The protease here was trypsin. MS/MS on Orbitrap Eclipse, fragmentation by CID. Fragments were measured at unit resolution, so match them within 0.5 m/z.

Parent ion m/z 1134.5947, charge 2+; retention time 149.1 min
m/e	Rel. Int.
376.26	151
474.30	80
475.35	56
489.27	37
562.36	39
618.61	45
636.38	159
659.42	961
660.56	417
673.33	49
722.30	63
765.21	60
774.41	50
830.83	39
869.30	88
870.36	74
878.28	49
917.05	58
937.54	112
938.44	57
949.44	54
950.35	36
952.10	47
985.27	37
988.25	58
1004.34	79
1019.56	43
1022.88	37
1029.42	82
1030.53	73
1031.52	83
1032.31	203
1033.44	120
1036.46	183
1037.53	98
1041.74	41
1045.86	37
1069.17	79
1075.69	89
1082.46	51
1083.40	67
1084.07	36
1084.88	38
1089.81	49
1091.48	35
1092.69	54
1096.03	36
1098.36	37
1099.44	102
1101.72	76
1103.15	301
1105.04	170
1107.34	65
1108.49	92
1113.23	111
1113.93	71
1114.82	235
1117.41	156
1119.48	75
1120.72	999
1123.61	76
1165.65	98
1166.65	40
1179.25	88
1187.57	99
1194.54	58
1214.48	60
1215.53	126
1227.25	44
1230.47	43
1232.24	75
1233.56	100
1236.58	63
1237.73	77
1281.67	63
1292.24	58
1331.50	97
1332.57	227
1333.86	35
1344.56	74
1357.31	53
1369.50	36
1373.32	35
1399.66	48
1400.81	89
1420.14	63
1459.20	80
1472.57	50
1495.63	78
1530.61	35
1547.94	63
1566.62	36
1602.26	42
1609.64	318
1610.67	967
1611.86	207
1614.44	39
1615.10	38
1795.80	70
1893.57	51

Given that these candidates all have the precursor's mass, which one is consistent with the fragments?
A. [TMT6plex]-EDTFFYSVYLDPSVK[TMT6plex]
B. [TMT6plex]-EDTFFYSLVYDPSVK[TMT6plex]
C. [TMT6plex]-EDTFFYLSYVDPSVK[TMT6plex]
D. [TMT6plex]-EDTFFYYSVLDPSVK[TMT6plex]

The answer is B, [TMT6plex]-EDTFFYSLVYDPSVK[TMT6plex].

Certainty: firm
Assigned peaks: 376.26: y(1), 562.36: y(3), 659.42: y(4), 774.41: y(5), 937.54: y(6), 1036.46: y(7), 1236.58: y(9), 1399.66: y(10), 474.30: b(2), 722.30: b(4), 869.30: b(5), 1032.31: b(6), 1119.48: b(7), 1331.50: b(9), 1609.64: b(11), 1214.48: b(8)-H2O, 1004.34: a(6), 660.56: y(4) 13C, 938.44: y(6) 13C, 1033.44: b(6) 13C, 1037.53: y(7) 13C